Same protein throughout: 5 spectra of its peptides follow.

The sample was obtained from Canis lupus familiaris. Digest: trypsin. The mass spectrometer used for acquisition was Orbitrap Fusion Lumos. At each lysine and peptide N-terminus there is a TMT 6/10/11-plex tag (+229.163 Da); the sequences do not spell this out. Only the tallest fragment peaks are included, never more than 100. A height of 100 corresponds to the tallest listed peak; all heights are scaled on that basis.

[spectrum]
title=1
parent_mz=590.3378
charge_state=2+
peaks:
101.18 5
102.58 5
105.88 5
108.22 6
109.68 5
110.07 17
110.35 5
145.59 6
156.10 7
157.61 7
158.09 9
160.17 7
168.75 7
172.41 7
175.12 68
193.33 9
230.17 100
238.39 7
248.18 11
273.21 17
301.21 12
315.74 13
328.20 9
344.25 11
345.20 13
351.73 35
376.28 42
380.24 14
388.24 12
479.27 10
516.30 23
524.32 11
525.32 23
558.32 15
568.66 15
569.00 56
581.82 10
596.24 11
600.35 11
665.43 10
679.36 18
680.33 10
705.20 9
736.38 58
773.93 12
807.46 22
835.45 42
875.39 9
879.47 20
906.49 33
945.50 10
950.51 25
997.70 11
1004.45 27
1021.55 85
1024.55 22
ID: ANTYGVAVR (confidence 99%)
Marked peaks: 175.12 (y(1) +R), 879.47 (y(8)), 301.21 (b(1) +A), 516.30 (b(3) +NT), 679.36 (b(4) +Y), 736.38 (b(5) +G), 835.45 (b(6) +V), 906.49 (b(7) +A), 158.09 (y(1)-NH3), 328.20 (y(3)-NH3), 273.21 (a(1)), 807.46 (a(6)), 581.82 (prec-NH3++), 230.17 (cleaved tag)

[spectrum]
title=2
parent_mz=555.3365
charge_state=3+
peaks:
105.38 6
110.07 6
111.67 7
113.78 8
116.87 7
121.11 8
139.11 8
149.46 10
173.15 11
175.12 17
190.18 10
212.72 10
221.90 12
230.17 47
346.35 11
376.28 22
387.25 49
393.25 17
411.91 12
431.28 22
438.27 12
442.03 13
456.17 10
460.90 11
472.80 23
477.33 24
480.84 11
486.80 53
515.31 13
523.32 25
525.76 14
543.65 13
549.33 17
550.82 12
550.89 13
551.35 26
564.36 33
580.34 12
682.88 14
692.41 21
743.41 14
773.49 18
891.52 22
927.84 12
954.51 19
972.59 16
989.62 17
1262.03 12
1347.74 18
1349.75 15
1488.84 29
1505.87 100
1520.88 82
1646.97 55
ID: KGEAQQSTK (confidence 99%)
Marked peaks: 376.28 (y(1) +K), 477.33 (y(2) +T), 564.36 (y(3) +S), 692.41 (y(4) +Q), 891.52 (y(6) +AQ), 773.49 (b(3) +KGE), 387.25 (b(3)++), 972.59 (b(5) +AQ), 486.80 (b(5)++), 550.82 (b(6)++ +Q), 549.33 (prec-H2O+++), 230.17 (cleaved tag)

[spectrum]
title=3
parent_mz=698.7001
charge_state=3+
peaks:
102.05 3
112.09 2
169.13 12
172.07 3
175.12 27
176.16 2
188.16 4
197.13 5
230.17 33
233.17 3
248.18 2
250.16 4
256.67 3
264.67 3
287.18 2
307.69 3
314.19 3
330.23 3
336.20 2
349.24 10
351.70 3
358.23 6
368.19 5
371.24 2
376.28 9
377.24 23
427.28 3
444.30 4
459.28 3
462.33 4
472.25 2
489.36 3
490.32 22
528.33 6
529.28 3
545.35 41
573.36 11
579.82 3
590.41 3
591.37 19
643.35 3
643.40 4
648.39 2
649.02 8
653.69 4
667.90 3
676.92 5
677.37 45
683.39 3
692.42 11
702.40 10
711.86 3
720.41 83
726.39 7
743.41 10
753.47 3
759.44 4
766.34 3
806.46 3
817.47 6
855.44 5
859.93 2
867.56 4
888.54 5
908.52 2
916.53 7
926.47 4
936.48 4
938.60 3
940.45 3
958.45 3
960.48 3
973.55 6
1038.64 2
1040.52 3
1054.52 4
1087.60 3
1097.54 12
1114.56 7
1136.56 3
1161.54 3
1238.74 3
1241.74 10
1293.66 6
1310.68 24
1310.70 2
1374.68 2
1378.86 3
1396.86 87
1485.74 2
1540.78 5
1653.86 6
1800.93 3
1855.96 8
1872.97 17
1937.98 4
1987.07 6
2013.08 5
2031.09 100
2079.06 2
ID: FITEPVGNAEM[Oxidation]DTLRR (confidence 99%)
Marked peaks: 175.12 (y(1) +R), 444.30 (y(3) +LR), 545.35 (y(4) +T), 1374.68 (y(12)), 377.24 (b(1) +F), 490.32 (b(2) +I), 591.37 (b(3) +T), 720.41 (b(4) +E), 817.47 (b(5) +P), 916.53 (b(6) +V), 973.55 (b(7) +G), 1087.60 (b(8) +N), 314.19 (y(2)-NH3), 427.28 (y(3)-NH3), 528.33 (y(4)-NH3), 264.67 (y(4)-NH3++), 643.35 (y(5)-NH3), 743.41 (y(6)-CH4SO), 1114.56 (y(10)-CH4SO), 1161.54 (y(10)-NH3), 1310.68 (y(12)-CH4SO), 1540.78 (y(14)-CH4SO), 1653.86 (y(15)-CH4SO), 573.36 (b(3)-H2O), 702.40 (b(4)-H2O), 1485.74 (b(12)-CH4SO), 349.24 (a(1)), 462.33 (a(2)), 692.42 (a(4)), 888.54 (a(6)), 677.37 (prec-CH4SO+++), 368.19 (internal PVGN), 371.24 (internal TLR), 102.05 (Imm-E), 112.09 (Imm-R-NH3), 230.17 (cleaved tag)

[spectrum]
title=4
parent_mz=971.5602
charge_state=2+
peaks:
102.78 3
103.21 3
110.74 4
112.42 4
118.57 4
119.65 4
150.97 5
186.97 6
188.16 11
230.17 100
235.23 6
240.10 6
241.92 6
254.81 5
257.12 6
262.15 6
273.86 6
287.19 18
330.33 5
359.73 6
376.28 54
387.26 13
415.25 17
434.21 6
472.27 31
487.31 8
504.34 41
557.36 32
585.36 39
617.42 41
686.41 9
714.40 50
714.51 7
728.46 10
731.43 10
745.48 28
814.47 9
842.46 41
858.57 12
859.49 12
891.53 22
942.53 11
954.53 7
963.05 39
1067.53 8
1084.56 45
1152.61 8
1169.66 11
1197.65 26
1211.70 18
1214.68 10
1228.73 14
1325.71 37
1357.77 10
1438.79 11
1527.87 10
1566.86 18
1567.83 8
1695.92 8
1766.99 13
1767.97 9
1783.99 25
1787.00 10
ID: GQGLEQQNLQLQK (confidence 99%)
Marked peaks: 376.28 (y(1) +K), 504.34 (y(2) +Q), 617.42 (y(3) +L), 745.48 (y(4) +Q), 858.57 (y(5) +L), 1228.73 (y(8) +QQN), 1357.77 (y(9) +E), 1527.87 (y(11) +GL), 287.19 (b(1) +G), 415.25 (b(2) +Q), 472.27 (b(3) +G), 585.36 (b(4) +L), 714.40 (b(5) +E), 842.46 (b(6) +Q), 1084.56 (b(8) +QN), 1197.65 (b(9) +L), 1325.71 (b(10) +Q), 1438.79 (b(11) +L), 1566.86 (b(12) +Q), 487.31 (y(2)-NH3), 728.46 (y(4)-NH3), 1211.70 (y(8)-NH3), 1067.53 (b(8)-NH3), 387.26 (a(2)), 557.36 (a(4)), 686.41 (a(5)), 814.47 (a(6)), 1169.66 (a(9)), 963.05 (prec-NH3++), 257.12 (internal QQ), 230.17 (cleaved tag)

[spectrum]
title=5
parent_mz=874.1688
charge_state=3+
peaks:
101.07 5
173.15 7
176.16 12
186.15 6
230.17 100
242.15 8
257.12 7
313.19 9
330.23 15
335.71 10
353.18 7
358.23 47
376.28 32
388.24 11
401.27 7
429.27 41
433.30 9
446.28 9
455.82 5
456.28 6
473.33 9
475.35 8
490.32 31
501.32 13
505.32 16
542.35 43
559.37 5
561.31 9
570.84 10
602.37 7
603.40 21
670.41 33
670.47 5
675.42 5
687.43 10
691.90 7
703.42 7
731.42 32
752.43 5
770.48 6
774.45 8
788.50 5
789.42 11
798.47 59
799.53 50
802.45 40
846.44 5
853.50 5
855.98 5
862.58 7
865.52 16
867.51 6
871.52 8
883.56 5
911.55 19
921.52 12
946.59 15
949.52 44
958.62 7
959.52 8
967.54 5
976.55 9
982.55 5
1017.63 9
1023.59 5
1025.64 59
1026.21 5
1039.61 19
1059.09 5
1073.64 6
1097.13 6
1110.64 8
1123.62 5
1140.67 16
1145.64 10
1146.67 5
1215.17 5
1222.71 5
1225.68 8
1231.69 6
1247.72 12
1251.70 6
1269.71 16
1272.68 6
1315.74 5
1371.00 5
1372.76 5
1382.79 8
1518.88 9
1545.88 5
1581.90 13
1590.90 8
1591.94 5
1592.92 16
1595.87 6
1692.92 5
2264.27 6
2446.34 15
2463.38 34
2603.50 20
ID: QALQQLQAQLEDYKEK (confidence 99%)
Marked peaks: 376.28 (y(1) +K), 505.32 (y(2) +E), 862.58 (y(3) +K), 1025.64 (y(4) +Y), 1140.67 (y(5) +D), 570.84 (y(5)++), 1269.71 (y(6) +E), 1382.79 (y(7) +L), 691.90 (y(7)++), 1581.90 (y(9) +AQ), 731.42 (y(14)+++), 358.23 (b(1) +Q), 429.27 (b(2) +A), 542.35 (b(3) +L), 670.41 (b(4) +Q), 798.47 (b(5) +Q), 911.55 (b(6) +L), 1039.61 (b(7) +Q), 1110.64 (b(8) +A), 1595.87 (b(12)), 1251.70 (y(6)-H2O), 1692.92 (y(10)-NH3), 967.54 (y(12)-NH3++), 330.23 (a(1)), 401.27 (a(2)), 770.48 (a(5)), 883.56 (a(6)), 313.19 (internal ALQ), 101.07 (Imm-Q), 230.17 (cleaved tag)

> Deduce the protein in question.
Cingulin (CGN, A7YH32).

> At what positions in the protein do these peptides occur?
FITEPVGNAEMDTLRR (22-37), ANTYGVAVR (48-56), KGEAQQSTK (411-419), GQGLEQQNLQLQK (670-682), QALQQLQAQLEDYKEK (861-876).

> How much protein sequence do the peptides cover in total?
63 of 1196 residues, which is 5%.